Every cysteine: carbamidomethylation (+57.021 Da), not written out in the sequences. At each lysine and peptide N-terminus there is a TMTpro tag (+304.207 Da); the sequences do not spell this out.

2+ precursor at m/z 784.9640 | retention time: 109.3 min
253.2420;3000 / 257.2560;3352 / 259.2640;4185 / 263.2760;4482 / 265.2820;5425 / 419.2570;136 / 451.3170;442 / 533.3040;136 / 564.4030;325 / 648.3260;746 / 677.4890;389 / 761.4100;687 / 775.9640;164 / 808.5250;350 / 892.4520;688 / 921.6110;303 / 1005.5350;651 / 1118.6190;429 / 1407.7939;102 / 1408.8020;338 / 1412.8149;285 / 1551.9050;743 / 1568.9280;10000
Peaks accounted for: y1 = 451.3170; y2 = 564.4030; y3 = 677.4890; y4 = 808.5250; y5 = 921.6110; b1 = 419.2570; b2 = 533.3040; b3 = 648.3260; b4 = 761.4100; b5 = 892.4520; b6 = 1005.5350; b7 = 1118.6190; parent-H2O++ = 775.9640; parent = 1568.9280
Peptide: NNDIMLIK (fairly confident, 90%)
Modified residues: only the fixed ones
Formula: C57[13C]14H123N13[15N]4O19S
Calculated mass: 1567.9253 Da
Precursor error: -7.5 ppm
Share of listed intensity explained: 41%
Bonds covered: 7 of 7
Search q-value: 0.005
Precursor neutral mass: 1567.913 Da
Residues whose order the peaks leave open: none

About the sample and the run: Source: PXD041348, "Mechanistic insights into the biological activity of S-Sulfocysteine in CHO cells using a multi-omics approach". Organism(s): Cricetulus griseus. Sample details: run type: fraction series; strain: CHO-K1 GS; material: cells; extract: tryptic peptides, high pH reversed-phase fraction; fraction: fraction 3. Digested with trypsin. Instrument = timsTOF Pro.